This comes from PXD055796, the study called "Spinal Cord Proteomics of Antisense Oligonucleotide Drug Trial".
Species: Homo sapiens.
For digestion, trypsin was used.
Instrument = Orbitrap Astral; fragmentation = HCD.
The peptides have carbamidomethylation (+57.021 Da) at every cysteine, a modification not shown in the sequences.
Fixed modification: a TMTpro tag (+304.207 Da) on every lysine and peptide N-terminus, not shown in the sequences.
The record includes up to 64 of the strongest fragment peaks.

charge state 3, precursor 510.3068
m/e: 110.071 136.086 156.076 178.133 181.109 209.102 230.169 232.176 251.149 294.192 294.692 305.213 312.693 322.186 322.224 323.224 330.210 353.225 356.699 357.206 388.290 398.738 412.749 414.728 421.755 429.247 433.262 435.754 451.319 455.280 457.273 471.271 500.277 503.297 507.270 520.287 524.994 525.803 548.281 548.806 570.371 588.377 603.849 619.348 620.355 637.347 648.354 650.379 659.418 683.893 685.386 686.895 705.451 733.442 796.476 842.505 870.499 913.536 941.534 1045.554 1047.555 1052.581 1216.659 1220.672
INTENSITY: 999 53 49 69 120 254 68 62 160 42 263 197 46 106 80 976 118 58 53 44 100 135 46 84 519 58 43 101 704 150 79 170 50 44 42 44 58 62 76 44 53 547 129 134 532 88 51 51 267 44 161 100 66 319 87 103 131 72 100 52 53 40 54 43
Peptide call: LSDLHAHK (confidence 98%)
Mods: only the fixed ones | Molecular formula: C56[13C]14H115N15[15N]4O18 | Cleavages seen: 5 of 7 | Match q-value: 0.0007 | Measured neutral mass: 1527.899 Da | Order taken from the database: L1-D3
Fragment annotation: 110.071 -> imm(H), 451.319 -> y1, 588.377 -> y2, 620.355 -> b3, 733.442 -> b4, 659.418 -> y3, 294.692 -> y2(2+), 209.102 -> internal HA, 305.213 -> whole tag, 471.271 -> b6(2+), 251.149 -> internal LH, 455.280 -> y5(2+), 398.738 -> y4(2+), 870.499 -> b5, 181.109 -> internal HA-28, 330.210 -> y3(2+), 322.186 -> internal LHA, 842.505 -> a5, 435.754 -> b5(2+), 941.534 -> b6, 796.476 -> y4, 913.536 -> a6